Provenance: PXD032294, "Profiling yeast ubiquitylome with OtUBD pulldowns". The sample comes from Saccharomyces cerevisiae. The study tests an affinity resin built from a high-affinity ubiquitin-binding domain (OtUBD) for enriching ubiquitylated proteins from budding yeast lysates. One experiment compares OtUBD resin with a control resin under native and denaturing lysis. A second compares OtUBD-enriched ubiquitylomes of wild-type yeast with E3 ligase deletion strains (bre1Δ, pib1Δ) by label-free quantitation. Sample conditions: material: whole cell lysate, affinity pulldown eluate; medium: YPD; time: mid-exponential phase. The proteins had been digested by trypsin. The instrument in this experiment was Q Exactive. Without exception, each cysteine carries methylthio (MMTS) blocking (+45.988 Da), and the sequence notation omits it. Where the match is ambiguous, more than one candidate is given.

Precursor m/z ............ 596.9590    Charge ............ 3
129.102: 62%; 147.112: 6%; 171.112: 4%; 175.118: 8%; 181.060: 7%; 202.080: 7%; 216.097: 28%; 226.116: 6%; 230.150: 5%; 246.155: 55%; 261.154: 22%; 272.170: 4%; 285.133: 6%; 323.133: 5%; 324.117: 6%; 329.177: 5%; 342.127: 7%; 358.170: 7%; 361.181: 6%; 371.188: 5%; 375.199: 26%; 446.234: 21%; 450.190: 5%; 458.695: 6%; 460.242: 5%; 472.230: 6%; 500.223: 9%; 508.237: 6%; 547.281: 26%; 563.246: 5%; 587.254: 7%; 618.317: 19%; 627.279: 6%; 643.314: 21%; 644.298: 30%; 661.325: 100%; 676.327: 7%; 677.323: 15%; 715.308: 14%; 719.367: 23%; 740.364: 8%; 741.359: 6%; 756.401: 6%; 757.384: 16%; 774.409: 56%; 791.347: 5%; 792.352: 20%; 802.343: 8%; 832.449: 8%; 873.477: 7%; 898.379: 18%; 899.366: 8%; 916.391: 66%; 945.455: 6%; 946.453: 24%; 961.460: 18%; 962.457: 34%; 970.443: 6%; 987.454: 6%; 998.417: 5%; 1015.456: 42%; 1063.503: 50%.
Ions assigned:
- 147.112: y1 +K
- 261.154: y2 +N
- 375.199: y3 +N
- 446.234: y4 +A
- 547.281: y5 +T
- 661.325: y6 +N
- 774.409: y7 +L
- 873.477: y8 +V
- 216.097: b2 +SQ
- 500.223: b4 +FH
- 587.254: b5 +S
- 715.308: b6 +Q
- 802.343: b7 +S
- 916.391: b8 +N
- 458.695: b8++
- 1015.456: b9 +V
- 508.237: b9++
- 129.102: y1-H2O
- 358.170: y3-NH3
- 643.314: y6-H2O
- 644.298: y6-NH3
- 756.401: y7-H2O
- 757.384: y7-NH3
- 898.379: b8-H2O
- 899.366: b8-NH3
- 472.230: a4
- 987.454: a9
- 202.080: int. SN
- 285.133: int. FH
Possible identities:
#1 SQFHSQSNVLNTANNK, probability 0.99
Chemical formula: C74H117N25O27 | Theoretical neutral mass: 1787.8551 Da | Precursor mass error: +0.1 ppm | Matched intensity: 62% | Species: Saccharomyces cerevisiae